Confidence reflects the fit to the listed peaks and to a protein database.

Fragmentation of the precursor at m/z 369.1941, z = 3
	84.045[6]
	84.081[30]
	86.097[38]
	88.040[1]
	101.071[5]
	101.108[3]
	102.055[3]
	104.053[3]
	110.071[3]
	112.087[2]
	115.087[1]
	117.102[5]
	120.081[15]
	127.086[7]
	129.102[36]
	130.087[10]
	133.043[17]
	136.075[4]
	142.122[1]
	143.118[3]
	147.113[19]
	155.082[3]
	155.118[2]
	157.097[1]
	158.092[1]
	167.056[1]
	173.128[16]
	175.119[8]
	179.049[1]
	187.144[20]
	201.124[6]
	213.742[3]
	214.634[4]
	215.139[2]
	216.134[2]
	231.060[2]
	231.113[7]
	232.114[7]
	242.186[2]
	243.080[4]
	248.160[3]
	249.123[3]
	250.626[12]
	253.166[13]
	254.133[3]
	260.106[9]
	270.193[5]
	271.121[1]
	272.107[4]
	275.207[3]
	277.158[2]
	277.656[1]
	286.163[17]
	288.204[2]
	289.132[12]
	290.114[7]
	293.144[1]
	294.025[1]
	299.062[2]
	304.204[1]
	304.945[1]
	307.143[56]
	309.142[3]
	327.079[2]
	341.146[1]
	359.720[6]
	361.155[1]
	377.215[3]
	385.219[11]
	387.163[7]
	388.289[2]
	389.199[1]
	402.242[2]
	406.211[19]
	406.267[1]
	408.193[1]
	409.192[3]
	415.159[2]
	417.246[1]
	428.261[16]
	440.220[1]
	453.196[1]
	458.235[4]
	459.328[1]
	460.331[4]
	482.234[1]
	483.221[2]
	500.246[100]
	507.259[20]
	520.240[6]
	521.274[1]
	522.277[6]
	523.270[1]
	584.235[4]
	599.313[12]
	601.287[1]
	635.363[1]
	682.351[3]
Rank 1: LRDDVTVC(cam)K, confident, 99%
Modified residues: carbamidomethylation on C8
Calculated mass: 1104.5597 Da
Matched intensity: 67%
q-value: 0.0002
Order taken from the database: L1-R2
Assigned peaks: 84.081 (immonium K-NH3), 86.097 (immonium L/I), 88.040 (immonium D), 101.108 (immonium K), 112.087 (immonium R-NH3), 127.086 (b2-NH3++), 129.102 (y1-H2O), 130.087 (y1-NH3), 133.043 (immonium C(cam)), 147.113 (y1), 173.128 (internal-VT-CO), 201.124 (internal-VT), 231.060 (internal-DD), 250.626 (b4++), 253.166 (b2-NH3), 254.133 (y4++), 260.106 (internal-VC(cam)), 270.193 (b2), 289.132 (y2-H2O), 290.114 (y2-NH3), 307.143 (y2), 361.155 (internal-TVC(cam)), 385.219 (b3), 387.163 (internal-RDD), 406.211 (y3), 482.234 (b4-H2O), 483.221 (b4-NH3), 500.246 (b4), 507.259 (y4), 599.313 (b5), 682.351 (b6-H2O)

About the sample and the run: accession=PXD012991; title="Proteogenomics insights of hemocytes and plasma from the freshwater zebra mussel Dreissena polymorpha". Organism(s): Dreissena polymorpha. Enzyme used for proteolysis: trypsin. Instrument = Q Exactive.